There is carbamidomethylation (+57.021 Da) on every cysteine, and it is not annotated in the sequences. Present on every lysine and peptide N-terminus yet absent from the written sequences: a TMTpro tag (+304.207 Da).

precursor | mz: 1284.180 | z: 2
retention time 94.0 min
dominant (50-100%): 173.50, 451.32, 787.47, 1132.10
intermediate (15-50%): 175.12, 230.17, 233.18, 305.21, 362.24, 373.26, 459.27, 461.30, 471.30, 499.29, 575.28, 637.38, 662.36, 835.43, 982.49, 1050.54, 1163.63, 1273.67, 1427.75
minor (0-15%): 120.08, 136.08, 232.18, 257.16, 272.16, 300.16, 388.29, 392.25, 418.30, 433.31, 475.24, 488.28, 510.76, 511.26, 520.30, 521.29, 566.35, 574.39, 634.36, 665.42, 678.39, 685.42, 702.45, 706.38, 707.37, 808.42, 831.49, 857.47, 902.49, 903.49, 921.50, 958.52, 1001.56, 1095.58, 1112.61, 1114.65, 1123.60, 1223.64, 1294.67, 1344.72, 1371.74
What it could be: {"GGTWEFLQAPAFTGYGEK": "99%"}
Modified residues: only the fixed ones
Chemical formula: C108[13C]14H177N23[15N]4O33
Calculated monoisotopic mass: 2566.3353 Da
Intensity explained: 29%
Protein: Sortilin-related receptor (Sorl1, P0DSP1)
Protein's organism: Rattus norvegicus
Order not fixed by the main ion series: G2-T3, P10-F12, G14-Y15, G16-E17
Ions assigned:
120.08,Imm-F
136.08,Imm-Y
305.21,cleaved tag
362.24,b1
433.31,y1-H2O
451.32,y1
520.30,b3
637.38,y3
678.39,a4
706.38,b4
835.43,b5
857.47,y5
958.52,y6
982.49,b6
1095.58,b7
1223.64,b8
1273.67,y9
1294.67,b9
1344.72,y10

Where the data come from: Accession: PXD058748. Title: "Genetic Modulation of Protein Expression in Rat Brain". The analysed material came from Rattus norvegicus. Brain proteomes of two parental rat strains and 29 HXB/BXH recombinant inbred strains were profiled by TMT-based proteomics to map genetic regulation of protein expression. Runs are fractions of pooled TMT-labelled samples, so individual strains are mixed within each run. Sample conditions: material: whole brain. Proteolysis: trypsin. MS instrument: Orbitrap Fusion | fragmentation: HCD.